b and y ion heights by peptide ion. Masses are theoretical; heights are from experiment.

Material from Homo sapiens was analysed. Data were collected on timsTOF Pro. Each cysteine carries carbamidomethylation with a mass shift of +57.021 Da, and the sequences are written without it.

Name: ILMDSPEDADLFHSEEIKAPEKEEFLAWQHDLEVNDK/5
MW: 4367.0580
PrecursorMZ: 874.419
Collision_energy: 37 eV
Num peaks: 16
227.175 999 b2
376.183 351 y3
473.243 432 b4
475.251 135 y4
560.275 540 b5
642.304 635 y10^2+
717.378 837 y6
832.405 162 y7
901.397 567 b8
969.464 554 y8
1065.510 338 y17^2+
1097.522 338 y9
1114.037 797 y18^2+
1200.545 135 b11
1213.603 459 y20^2+
1584.767 135 y26^2+

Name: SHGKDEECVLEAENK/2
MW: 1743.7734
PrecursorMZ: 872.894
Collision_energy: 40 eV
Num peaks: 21
225.098 618 b2
261.156 131 y2
282.120 697 b3
390.198 670 y3
410.215 657 b4
461.235 618 y4
525.242 447 b5
590.278 880 y5
654.284 579 b6
703.362 999 y6
783.327 131 b7
802.430 263 y7
943.357 447 b8
962.461 289 y8
1042.426 749 b9
1091.504 145 y9
1155.510 263 b10
1220.546 513 y10
1284.552 565 b11
1335.573 131 y11
1484.632 460 b13

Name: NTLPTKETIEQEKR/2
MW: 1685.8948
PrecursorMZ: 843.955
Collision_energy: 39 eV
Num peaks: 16
216.098 999 b2
303.214 631 y2
329.182 614 b3
426.235 526 b4
432.257 719 y3
527.282 350 b5
560.315 929 y4
689.358 789 y5
784.420 193 b7
802.442 421 y6
885.468 403 b8
903.489 403 y7
1032.532 193 y8
1160.627 368 y9
1261.675 193 y10
1358.727 631 y11

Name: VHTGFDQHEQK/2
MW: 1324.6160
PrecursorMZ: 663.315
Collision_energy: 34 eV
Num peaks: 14
237.135 493 b2
275.171 999 y2
338.182 470 b3
395.204 541 b4
404.214 554 y3
541.273 457 y4
542.272 180 b5
657.299 349 b6
669.331 602 y5
784.358 385 y6
785.358 144 b7
922.417 156 b8
988.448 541 y8
1089.496 301 y9

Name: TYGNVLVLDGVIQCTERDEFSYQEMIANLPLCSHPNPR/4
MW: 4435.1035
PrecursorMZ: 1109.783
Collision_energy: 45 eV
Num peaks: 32
265.118 179 b2
272.172 289 y2
322.140 109 b3
354.183 232 y6^2+
386.215 253 y3
434.198 485 y7^2+
436.183 426 b4
483.267 162 y4
535.251 999 b5
539.267 200 y9^2+
595.809 193 y10^2+
620.326 35 y5
648.335 302 b6
652.830 116 y11^2+
688.349 39 y12^2+
707.358 289 y6
747.404 236 b7
860.488 74 b8
867.389 39 y7
874.932 130 y15^2+
975.515 102 b9
1017.502 127 b18^2+
1064.009 141 y18^2+
1077.526 141 y9
1131.604 193 b11
1155.557 39 b20^2+
1244.688 84 b12
1280.605 162 b22^2+
1304.653 158 y11
1337.629 95 y22^2+
1375.690 35 y12
1409.155 35 b24^2+

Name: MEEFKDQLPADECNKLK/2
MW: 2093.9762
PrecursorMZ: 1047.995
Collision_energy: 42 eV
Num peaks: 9
390.133 999 b3
662.365 360 y5
780.323 160 b6
791.408 693 y6
906.435 133 y7
908.382 480 b7
1021.466 480 b8
1074.525 679 y9
1315.667 133 y11

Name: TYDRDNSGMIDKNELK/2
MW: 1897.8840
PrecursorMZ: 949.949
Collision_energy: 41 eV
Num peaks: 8
380.145 830 b3
503.282 880 y4
536.246 813 b4
631.377 847 y5
651.273 999 b5
852.348 626 b7
1040.410 390 b9
1268.521 186 b11

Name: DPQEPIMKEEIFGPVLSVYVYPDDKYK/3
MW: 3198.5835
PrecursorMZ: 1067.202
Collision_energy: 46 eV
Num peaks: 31
213.087 322 b2
277.153 574 y4^2+
341.146 283 b3
438.271 362 y3
470.188 440 b4
553.298 260 y4
567.241 417 b5
595.790 999 y9^2+
599.276 440 b10^2+
645.324 94 y10^2+
680.325 118 b6
688.840 291 y11^2+
745.382 440 y12^2+
757.863 252 b13^2+
765.378 291 y6
806.390 535 b14^2+
811.365 79 b7
843.443 629 y14^2+
855.924 433 b15^2+
912.466 94 b16^2+
928.441 393 y7
1027.510 275 y8
1066.551 94 y18^2+
1068.503 165 b9
1136.582 220 b20^2+
1190.573 165 y9
1218.114 79 b21^2+
1289.641 79 y10
1365.709 79 y23^2+
1494.259 165 y25^2+
1514.720 102 b13

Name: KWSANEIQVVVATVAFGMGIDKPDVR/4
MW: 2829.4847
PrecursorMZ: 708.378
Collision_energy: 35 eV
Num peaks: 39
274.187 432 y2
307.685 460 y5^2+
358.672 595 b6^2+
402.214 198 b3
415.214 468 b7^2+
450.251 383 y8^2+
479.243 567 b8^2+
486.267 617 y4
515.771 666 y9^2+
528.777 361 b9^2+
544.282 347 y10^2+
578.311 234 b10^2+
587.294 78 b5
614.362 723 y5
617.816 248 y11^2+
627.846 581 b11^2+
653.335 354 y12^2+
663.364 376 b12^2+
702.869 468 y13^2+
716.336 999 b6
729.389 539 y6
753.393 298 y14^2+
788.911 935 y15^2+
829.420 460 b7
838.445 170 y16^2+
842.473 283 y7
887.980 283 y17^2+
899.495 333 y8
937.514 290 y18^2+
957.479 390 b8
1001.543 312 y19^2+
1030.535 71 y9
1056.547 475 b9
1087.556 163 y10
1155.616 213 b10
1234.625 312 y11
1254.684 163 b11
1305.662 255 y12
1404.730 198 y13